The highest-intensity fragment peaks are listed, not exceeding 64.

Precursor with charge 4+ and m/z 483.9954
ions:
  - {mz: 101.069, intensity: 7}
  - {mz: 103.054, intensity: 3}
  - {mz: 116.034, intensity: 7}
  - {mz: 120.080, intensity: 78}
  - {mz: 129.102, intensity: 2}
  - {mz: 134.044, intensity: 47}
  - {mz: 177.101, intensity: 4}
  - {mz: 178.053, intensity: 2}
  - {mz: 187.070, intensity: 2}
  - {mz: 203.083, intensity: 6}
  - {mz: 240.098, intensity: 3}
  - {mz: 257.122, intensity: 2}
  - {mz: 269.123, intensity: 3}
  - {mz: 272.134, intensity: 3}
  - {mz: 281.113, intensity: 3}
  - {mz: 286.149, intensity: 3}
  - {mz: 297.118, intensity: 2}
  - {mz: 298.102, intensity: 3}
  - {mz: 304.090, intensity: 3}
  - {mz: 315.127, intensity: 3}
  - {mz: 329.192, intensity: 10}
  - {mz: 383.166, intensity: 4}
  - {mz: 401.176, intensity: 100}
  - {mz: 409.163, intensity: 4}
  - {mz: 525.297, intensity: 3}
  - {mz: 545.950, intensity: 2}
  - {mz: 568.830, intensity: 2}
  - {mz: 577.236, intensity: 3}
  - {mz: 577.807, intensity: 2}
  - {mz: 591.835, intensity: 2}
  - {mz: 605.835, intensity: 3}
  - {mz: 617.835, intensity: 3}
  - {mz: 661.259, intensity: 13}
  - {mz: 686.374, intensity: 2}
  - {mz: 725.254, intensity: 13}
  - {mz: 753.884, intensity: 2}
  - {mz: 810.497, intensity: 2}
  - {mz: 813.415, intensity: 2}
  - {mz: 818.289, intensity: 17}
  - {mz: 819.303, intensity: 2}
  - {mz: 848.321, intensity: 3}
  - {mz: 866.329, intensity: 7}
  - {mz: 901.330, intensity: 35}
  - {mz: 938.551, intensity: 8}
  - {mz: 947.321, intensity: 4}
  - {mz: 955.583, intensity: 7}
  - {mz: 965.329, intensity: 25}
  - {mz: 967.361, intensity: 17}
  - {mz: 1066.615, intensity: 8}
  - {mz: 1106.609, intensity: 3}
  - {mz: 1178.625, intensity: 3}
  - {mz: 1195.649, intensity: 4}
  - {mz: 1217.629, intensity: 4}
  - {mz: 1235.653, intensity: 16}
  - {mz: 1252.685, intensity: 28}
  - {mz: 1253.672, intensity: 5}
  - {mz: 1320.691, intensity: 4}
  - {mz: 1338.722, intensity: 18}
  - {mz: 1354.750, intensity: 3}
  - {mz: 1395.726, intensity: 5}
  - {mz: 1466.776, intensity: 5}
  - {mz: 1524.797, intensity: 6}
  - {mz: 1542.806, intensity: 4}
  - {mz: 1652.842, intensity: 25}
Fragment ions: y_1 +D (134.044), y_2 +F (281.113), b_2 +ER (286.149), b_3 +D (401.176), b_10++ (605.835), b_11 +Q (1338.722), b_12 +Q (1466.776), b_14 +EG (1652.842), y_1-H2O (116.034), b_2-NH3 (269.123), b_3-H2O (383.166), int. EG (187.070), int. MA (203.083), int. QQ (257.122), int. RD (272.134), int. QEG-H2O (297.118), int. QEG (315.127), imm(F) (120.080)
Assignment: ERDPRIKMALQQEGFD, strong
Chemical formula: C82H133N25O27S
Monoisotopic mass: 1931.9523 Da
Mass error: +0.1 ppm
Share of listed intensity explained: 51%
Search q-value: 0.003
Protein: Neuroendocrine convertase 2 (Pcsk2, P21661)

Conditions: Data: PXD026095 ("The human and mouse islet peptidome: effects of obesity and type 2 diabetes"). Species in the dataset: Homo sapiens and Mus musculus. Measurement was carried out with no protease digestion. Instrument used: Q Exactive.